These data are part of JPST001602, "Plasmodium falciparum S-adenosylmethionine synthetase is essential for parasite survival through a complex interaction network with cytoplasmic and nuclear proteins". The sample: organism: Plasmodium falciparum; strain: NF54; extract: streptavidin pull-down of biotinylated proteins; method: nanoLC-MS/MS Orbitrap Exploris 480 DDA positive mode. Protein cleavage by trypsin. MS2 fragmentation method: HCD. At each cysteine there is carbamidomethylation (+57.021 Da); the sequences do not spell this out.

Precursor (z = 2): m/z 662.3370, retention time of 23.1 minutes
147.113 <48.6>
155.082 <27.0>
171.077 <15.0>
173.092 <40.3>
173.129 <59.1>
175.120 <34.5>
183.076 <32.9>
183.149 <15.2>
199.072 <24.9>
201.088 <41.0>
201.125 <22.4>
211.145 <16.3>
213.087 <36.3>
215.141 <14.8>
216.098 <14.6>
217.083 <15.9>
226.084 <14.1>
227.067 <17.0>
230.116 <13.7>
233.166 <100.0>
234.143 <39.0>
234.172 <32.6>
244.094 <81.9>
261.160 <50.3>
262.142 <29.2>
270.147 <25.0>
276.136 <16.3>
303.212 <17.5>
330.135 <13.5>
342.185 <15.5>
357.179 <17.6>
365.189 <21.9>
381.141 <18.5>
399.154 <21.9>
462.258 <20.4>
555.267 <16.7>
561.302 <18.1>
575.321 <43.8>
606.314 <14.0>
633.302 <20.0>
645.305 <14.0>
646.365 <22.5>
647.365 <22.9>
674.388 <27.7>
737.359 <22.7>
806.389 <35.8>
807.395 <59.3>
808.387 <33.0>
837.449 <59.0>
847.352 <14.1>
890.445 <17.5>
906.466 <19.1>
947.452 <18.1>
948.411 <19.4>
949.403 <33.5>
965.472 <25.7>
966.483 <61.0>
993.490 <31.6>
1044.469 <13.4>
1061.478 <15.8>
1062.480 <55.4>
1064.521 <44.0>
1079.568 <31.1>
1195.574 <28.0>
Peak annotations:
147.113 y(1)
234.143 y(2)
606.314 y(6)
737.359 y(7)
965.472 y(9)
1064.521 y(10)
1195.574 y(11)
890.445 b(8)
947.452 y(9)-H2O
342.185 b(3)-NH3
Matches:
1. KMVDIMTAEASK	0.90
Modified residues: none
Chemical formula: C55H98N14O19S2
Precursor error: +1.5 ppm
Bond coverage: 8 of 11
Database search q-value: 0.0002
Further peaks fit a co-eluting peptide: EAESVCAPIMSK/2 at m/z 661.31, with b(2) 201.088, y(3) 365.189, y(5) 575.321, y(6) 646.365, y(7) 806.389